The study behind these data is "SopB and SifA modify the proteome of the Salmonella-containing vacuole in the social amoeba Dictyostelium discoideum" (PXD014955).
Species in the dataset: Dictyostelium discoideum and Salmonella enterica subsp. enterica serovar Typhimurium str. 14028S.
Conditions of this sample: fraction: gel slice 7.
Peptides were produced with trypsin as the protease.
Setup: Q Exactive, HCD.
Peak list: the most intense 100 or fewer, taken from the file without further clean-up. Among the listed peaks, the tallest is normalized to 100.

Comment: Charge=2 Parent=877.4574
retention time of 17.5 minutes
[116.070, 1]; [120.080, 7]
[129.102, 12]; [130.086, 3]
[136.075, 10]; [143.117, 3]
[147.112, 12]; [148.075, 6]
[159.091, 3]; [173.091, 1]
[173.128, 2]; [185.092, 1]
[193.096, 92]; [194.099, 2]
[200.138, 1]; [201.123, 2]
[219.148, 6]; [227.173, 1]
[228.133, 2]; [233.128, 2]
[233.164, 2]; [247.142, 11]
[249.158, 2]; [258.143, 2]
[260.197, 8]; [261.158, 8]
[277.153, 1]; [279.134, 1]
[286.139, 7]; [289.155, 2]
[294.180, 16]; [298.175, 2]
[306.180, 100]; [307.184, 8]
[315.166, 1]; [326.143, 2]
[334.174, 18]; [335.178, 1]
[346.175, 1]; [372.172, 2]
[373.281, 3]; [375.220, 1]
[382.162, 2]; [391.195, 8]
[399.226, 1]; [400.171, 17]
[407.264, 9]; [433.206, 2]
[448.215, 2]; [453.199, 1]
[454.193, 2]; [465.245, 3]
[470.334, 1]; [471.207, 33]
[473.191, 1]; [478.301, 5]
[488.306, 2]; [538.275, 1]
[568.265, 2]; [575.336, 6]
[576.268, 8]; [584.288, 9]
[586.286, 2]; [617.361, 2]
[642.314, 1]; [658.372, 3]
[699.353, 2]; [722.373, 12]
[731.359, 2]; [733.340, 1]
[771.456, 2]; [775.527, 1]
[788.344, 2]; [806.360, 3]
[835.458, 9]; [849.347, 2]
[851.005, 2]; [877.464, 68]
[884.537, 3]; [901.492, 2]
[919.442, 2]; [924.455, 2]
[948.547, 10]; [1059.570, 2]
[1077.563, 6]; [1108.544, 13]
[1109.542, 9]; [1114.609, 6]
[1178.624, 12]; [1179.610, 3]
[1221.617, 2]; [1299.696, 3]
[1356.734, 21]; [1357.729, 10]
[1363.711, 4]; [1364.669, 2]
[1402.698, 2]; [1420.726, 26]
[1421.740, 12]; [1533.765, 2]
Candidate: (cam)-YLGGQTELIM(ox)SDILK
ID confidence: 70%
Peak identities: 129.102 y1-H2O, 130.086 y1-NH3, 136.075 Y immonium, 147.112 y1, 193.096 a1, 194.099 a1 13C, 227.173 internal-LI, 228.133 internal-LGG, 260.197 y2, 306.180 a2, 307.184 a2 13C, 334.174 b2, 335.178 b2 13C, 373.281 y3, 391.195 b3, 448.215 b4, 488.306 y4, 575.336 y5, 576.268 b5, 658.372 y6-CH4SO, 722.373 y6, 771.456 y7-CH4SO, 788.344 b7-H2O, 806.360 b7, 835.458 y7, 884.537 y8-CH4SO, 919.442 b8, 948.547 y8, 1059.570 y9-H2O, 1077.563 y9, 1178.624 y10, 1356.734 y13-CH4SO, 1357.729 y13-CH4SO 13C, 1363.711 y12, 1402.698 y13-H2O, 1420.726 y13, 1421.740 y13 13C